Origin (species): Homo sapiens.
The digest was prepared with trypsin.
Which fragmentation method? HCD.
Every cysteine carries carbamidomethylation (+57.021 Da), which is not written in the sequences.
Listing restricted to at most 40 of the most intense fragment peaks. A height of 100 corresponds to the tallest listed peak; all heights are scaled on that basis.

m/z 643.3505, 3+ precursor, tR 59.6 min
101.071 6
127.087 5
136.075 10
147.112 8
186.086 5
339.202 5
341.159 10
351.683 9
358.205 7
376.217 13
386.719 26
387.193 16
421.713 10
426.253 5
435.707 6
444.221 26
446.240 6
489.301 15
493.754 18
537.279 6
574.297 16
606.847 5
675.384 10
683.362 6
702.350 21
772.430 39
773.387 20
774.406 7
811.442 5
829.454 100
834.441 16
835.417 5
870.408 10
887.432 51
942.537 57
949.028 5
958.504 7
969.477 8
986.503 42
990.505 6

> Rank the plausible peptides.
(ac)-KQFGAQANVIGPWIQTK
Chance of being right: 99%

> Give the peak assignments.
101.071	imm Q
147.112	y1
186.086	internal AN
341.159	internal GPW
351.683	b6++
358.205	y3-H2O
376.217	y3
386.719	y6++
387.193	b7++
435.707	b8-NH3++
444.221	b8++
446.240	b3
489.301	y4
493.754	b9++
574.297	b5
675.384	y5
702.350	b6
772.430	y6
773.387	b7
811.442	y7-H2O
829.454	y7
870.408	b8-NH3
887.432	b8
942.537	y8
958.504	a9
969.477	b9-NH3
986.503	b9